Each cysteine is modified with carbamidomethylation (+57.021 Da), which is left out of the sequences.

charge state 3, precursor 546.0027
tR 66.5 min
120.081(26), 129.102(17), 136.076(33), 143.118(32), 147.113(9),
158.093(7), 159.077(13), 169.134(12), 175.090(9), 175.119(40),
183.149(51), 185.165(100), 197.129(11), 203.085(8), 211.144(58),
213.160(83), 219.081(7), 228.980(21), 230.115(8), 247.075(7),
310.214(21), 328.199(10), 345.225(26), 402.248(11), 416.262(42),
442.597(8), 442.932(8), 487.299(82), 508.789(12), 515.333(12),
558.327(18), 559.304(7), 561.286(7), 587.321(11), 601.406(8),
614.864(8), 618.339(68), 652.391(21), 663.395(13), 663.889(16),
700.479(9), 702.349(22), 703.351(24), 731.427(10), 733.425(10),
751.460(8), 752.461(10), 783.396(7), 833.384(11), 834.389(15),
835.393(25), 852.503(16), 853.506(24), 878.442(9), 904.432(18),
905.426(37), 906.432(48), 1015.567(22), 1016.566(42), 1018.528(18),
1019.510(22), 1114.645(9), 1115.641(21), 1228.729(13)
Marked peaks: 175.119: y1, 402.248: y3, 515.333: y4, 652.391: y5, 751.460: y6, 852.503: y7, 1015.567: y8, 1114.645: y9, 213.160: b2, 158.093: y1-17, 185.165: a2, 310.214: internal IVP, 136.076: immonium Y
Possible identities:
* VIVPLVYTVHLLNR (confidence 99%)
Theoretical neutral mass: 1634.9872 Da; Precursor mass error: -0.6 ppm; Explained intensity: 27%; Bond coverage: 9 of 13; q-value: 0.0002; Precursor neutral mass: 1634.986 Da

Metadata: Recorded for this sample: organism: Metallosphaera javensis; material: whole cells; treatment: none (host monoculture). Cleaved with trypsin. Instrument and fragmentation method: Orbitrap Exploris 480, HCD.